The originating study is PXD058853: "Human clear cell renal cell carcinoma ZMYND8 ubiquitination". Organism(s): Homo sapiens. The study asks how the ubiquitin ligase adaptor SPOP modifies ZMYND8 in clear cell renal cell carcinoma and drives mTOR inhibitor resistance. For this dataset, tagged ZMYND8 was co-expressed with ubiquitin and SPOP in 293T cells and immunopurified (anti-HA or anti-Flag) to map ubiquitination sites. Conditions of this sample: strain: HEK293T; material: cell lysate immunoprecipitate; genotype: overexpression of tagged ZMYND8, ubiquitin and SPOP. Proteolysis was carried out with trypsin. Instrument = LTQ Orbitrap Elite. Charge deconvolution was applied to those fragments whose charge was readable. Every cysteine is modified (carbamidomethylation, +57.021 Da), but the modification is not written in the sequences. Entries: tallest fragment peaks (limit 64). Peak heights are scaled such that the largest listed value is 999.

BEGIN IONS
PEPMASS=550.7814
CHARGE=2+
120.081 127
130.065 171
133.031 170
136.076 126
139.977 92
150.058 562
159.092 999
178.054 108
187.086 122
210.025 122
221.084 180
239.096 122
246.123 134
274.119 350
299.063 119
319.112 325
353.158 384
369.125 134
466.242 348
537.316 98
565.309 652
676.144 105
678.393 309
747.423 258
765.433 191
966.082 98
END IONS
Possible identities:
1. NTHIVISWM (high, 99%)
Elemental formula: C50H77N13O13S; Calculated mass: 1099.5485 Da; Bond coverage: 6 of 8; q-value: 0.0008; Organism: Homo sapiens
Assignments:
m/z 150.058: y1
m/z 159.092: imm W
m/z 246.123: int(SW-CO)
m/z 274.119: int(SW)
m/z 353.158: b3
m/z 466.242: b4
m/z 537.316: a5
m/z 565.309: b5
m/z 678.393: b6
m/z 747.423: b7-H2O
m/z 765.433: b7